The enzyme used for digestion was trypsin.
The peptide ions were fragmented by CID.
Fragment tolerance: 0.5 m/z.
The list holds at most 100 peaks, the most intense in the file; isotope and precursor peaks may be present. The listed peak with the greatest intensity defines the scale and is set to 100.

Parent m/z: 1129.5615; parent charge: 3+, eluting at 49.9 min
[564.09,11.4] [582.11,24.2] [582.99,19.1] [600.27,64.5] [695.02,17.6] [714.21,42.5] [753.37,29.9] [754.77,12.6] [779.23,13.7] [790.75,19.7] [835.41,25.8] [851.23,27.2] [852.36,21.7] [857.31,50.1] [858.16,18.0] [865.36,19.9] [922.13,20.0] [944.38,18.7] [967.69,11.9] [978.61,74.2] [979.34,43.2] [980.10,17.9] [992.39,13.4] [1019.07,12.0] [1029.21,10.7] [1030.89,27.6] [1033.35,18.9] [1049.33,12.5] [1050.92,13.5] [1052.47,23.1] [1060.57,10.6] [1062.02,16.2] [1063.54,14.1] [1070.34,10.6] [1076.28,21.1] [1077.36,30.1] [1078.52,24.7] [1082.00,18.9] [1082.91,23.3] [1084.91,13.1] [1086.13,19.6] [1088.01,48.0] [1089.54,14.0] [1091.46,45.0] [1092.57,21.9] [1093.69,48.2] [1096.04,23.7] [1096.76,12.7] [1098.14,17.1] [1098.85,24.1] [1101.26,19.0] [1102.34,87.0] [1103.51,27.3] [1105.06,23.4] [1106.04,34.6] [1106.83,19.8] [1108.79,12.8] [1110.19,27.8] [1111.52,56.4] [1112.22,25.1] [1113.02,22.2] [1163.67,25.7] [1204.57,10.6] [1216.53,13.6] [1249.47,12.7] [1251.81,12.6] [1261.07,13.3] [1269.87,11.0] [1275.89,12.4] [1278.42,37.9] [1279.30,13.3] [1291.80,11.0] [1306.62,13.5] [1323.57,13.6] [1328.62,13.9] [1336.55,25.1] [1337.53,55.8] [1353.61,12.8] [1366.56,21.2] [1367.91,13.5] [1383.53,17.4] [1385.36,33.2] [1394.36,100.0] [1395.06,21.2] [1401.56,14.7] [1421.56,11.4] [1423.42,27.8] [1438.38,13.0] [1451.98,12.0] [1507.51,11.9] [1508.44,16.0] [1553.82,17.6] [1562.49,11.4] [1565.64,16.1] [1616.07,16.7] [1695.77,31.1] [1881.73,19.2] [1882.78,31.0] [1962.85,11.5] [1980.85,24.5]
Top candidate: RLLGPQNAAAVFQAQNSDVQDSPQHNPEQAR (99%)
Calculated monoisotopic mass: 3385.6512 Da; Mass error: +3.4 ppm; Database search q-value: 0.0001
Fragment annotation: y10++ or y5-H2O+ = 582.11, y5+ = 600.27, y6+ = 714.21, y13++ = 753.37, b7+ = 779.23, y7+ = 851.23, y8+ = 979.34, b10+ = 992.39, a11+ = 1063.54, y9+ = 1076.28, y30+++ = 1077.36, b11+ = 1091.46, b11+ M+1 = 1092.57, b23++ = 1204.57, y11+ = 1278.42, y11+ M+1 = 1279.30, b25++ = 1337.53, b13+ = 1366.56, b26++ = 1394.36, b15+ = 1565.64, b18+ = 1881.73, b19-H2O+ = 1962.85, b19+ = 1980.85